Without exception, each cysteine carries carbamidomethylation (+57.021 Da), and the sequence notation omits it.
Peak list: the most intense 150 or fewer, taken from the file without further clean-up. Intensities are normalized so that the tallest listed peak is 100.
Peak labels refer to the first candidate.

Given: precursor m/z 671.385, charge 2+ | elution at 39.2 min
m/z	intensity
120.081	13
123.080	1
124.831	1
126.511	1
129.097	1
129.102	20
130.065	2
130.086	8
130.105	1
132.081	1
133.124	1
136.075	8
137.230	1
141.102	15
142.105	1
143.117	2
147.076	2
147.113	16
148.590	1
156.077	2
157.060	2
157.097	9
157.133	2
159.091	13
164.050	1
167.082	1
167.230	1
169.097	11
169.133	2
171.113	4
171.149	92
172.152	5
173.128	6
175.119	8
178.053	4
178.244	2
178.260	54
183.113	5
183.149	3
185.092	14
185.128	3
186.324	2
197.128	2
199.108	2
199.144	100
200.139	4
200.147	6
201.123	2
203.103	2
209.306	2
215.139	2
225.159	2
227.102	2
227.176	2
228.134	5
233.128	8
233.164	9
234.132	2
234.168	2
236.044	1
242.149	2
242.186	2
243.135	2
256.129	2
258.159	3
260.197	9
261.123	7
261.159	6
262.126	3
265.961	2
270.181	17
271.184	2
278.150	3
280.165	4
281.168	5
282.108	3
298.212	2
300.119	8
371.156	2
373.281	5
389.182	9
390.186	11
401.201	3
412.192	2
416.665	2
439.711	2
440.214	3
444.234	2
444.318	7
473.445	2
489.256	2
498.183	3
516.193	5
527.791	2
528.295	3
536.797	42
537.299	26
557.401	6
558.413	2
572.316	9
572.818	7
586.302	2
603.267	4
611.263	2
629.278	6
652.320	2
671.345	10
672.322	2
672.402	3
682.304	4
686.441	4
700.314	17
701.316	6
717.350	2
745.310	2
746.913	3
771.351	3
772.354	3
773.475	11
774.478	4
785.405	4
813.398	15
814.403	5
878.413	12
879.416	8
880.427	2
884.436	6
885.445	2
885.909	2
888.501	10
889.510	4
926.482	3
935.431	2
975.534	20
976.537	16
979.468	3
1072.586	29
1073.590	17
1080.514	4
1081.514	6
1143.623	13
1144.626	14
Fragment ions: 129.102 (y1-H2O); 130.086 (y1-NH3); 130.105 (y1-H2O iso1); 141.102 (internal AP-CO); 142.105 (internal AP-CO iso1); 143.117 (internal VA-CO); 147.113 (y1); 157.097 (internal PS-CO); 157.133 (internal LA-CO); 167.082 (internal PS-H2O); 169.097 (internal AP); 171.113 (internal VA); 171.149 (a2); 172.152 (a2 iso1); 185.092 (internal PS); 185.128 (internal LA); 199.144 (b2); 200.147 (b2 iso1); 215.139 (internal EL-CO); 227.176 (internal LI); 242.186 (a3); 243.135 (internal EL); 256.129 (internal APS); 260.197 (y2); 270.181 (b3); 271.184 (b3 iso1); 282.108 (internal PSD-H2O); 298.212 (internal LAL); 300.119 (internal PSD); 371.156 (internal APSD); 373.281 (y3); 401.201 (internal SELA); 444.318 (y4); 516.193 (internal PSDSE); 527.791 (y10-H2O(2+)); 528.295 (y10-H2O(2+) iso1); 536.797 (y10(2+)); 537.299 (y10(2+) iso1); 557.401 (y5); 572.316 (y11(2+)); 572.818 (y11(2+) iso1); 629.278 (internal PSDSEL); 686.441 (y6); 773.475 (y7); 774.478 (y7 iso1); 888.501 (y8); 889.510 (y8 iso1); 975.534 (y9); 976.537 (y9 iso1); 1072.586 (y10); 1073.590 (y10 iso1); 1143.623 (y11); 1144.626 (y11 iso1)
Possible sequences:
1. VVAPSDSELALIK, 0.99
Chemical formula: C60H104N14O20
Theoretical neutral mass: 1340.7551 Da
Intensity explained: 61%
Residues whose order the peaks leave open: none

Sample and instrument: enzyme=trypsin. The instrument was Orbitrap Fusion Lumos, and the fragmentation method was HCD.